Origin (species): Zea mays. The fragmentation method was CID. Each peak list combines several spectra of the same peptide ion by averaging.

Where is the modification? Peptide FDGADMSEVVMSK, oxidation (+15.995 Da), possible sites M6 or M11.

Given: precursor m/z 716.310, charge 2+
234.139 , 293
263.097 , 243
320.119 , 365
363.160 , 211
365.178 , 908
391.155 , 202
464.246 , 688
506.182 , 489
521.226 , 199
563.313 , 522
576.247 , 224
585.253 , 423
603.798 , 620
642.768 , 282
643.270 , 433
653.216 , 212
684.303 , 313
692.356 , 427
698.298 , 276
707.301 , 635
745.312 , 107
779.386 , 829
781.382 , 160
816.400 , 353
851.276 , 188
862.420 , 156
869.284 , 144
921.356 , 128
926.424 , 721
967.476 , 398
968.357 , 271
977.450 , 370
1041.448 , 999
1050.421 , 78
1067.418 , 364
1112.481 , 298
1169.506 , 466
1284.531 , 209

The answer is M6, corresponding to FDGADM[+15.9949]SEVVMSK. When tested against y3 at 365.178, y4 at 464.246 and y7 at 779.386, the placement at M6 holds and the placement at M11 does not.

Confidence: 99%
Fragment assignments:
- y2, 234.14
- y3, 365.18
- y4, 464.25
- y5, 563.31
- y6, 692.36
- y7, 779.39
- y8, 926.42
- y9, 1041.45
- y9++, 521.23
- y10, 1112.48
- y11, 1169.51
- y11++, 585.25
- y12, 1284.53
- y12++, 642.77
- b2, 263.10
- b3, 320.12
- b4, 391.16
- b5, 506.18
- b6, 653.22
- b8, 869.28
- b9, 968.36
- b10, 1067.42
- y8-CH4SO, 862.42
- y9-CH4SO, 977.45
- y11-H2O++, 576.25
- b8-H2O, 851.28
- a4, 363.16
- p-CH4SO++, 684.30
- p-H2O++, 707.30
- y12++ 13C, 643.27